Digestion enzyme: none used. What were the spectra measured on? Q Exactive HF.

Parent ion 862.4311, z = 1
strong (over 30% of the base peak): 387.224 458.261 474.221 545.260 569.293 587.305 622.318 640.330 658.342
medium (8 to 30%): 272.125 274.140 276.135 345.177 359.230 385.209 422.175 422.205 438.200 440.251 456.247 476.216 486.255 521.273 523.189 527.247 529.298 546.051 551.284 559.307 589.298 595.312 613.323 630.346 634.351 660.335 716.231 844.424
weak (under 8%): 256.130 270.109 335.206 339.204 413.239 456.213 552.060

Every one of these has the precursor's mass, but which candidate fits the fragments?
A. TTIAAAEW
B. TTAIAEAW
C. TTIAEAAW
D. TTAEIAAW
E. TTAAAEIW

B
The matched b and y ions number 6 for A, 9 for B, 6 for C, 6 for D and 6 for E.

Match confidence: confident
Fragment annotation:
y2 276.135
y4 476.216
y5 589.298
y6 660.335
b3 274.140
b4 387.224
b5 458.261
b6 587.305
b7 658.342
b5-H2O 440.251
b6-H2O 569.293
b7-H2O 640.330
a4 359.230
a6 559.307
a7 630.346
precursor-H2O 844.424
internal-AEA 272.125
internal-AIAE 385.209